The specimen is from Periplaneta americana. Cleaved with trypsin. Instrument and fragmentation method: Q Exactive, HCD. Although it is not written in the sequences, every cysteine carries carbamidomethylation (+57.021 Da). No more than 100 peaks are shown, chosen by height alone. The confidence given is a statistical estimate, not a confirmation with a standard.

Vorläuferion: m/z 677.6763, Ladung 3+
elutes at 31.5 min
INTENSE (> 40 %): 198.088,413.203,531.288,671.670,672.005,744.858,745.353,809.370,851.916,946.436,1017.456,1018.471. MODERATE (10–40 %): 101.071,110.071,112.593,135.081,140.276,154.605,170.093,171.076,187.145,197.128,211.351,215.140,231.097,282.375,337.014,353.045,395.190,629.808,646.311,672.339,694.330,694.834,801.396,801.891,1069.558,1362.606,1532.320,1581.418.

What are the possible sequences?
QSLTLTELQAHYDEVQR, probability 99%

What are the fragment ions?
a1 = 101.071; imm(H) = 110.071; internal-LT-CO = 187.145; internal-LT-H2O = 197.128; b2-H2O = 198.088; internal-LT = 215.140; internal-TE = 231.097; b4-NH3 = 413.203; y4 = 531.288; y10++ = 629.808; y5 = 646.311; precursor-H2O+++ = 671.670; precursor-H2O+++ 13C = 672.005; precursor-H2O+++ 13C2 = 672.339; y11++ = 694.330; y11++ 13C = 694.834; y12++ = 744.858; y13++ = 801.396; y13++ 13C = 801.891; y6 = 809.370; y14++ = 851.916; y7 = 946.436; y8 = 1017.456

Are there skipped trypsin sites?
There are none.

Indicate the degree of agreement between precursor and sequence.
Calculated m/z: 677.6762; error: +0.1 ppm.